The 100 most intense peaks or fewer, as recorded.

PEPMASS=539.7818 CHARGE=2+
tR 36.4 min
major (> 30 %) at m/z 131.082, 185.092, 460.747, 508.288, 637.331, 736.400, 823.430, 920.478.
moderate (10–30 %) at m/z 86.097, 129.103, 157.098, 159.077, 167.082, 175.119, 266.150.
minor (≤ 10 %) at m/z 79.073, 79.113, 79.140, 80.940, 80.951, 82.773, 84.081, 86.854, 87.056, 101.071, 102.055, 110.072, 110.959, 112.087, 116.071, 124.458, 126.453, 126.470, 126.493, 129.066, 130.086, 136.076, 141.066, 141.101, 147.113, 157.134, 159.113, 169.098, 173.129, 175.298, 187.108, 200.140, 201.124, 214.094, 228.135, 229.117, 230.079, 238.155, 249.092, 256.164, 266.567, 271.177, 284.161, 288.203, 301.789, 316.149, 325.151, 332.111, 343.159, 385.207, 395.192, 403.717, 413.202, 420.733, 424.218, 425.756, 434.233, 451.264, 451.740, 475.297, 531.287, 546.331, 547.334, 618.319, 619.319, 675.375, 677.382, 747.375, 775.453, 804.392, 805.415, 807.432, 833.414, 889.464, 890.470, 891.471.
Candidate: SAPSVEGYLR - confident, 99%
Formula: C47H75N13O16
From protein: Glutathione S-transferase (SMACR_07466, A0A8S8ZD03)
Order not shown by the fragments: S1-A2
Assignments:
86.097	L/I immonium
102.055	E immonium
112.087	R-NH3 immonium
131.082	a2
136.076	Y immonium
141.066	b2-H2O
141.101	int AP-CO
157.098	int PS-CO
159.077	b2
159.113	int SV-CO
167.082	int PS-H2O
169.098	int AP
175.119	y1
185.092	int PS
187.108	int SV
201.124	int VE-CO
228.135	a3
229.117	int VE
266.150	int PSV-H2O
271.177	y2-NH3
284.161	int PSV
288.203	y2
316.149	int SVE
325.151	b4-H2O
343.159	b4
413.202	int PSVE
424.218	b5-H2O
451.264	y3
451.740	y8-H2O^2+
460.747	y8^2+
508.288	y4
619.319	y5-H2O
637.331	y5
736.400	y6
805.415	y7-H2O
823.430	y7
920.478	y8

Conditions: Sampled organism(s): Sordaria macrospora. Recorded for this sample: strain: R19027 (wild type); genotype: wild type; genome: PRJNA391581; material: mycelium; time: 7 days; medium: BMM liquid medium; method: trypsin digestion, pH 8. Digestion of the proteins employed trypsin.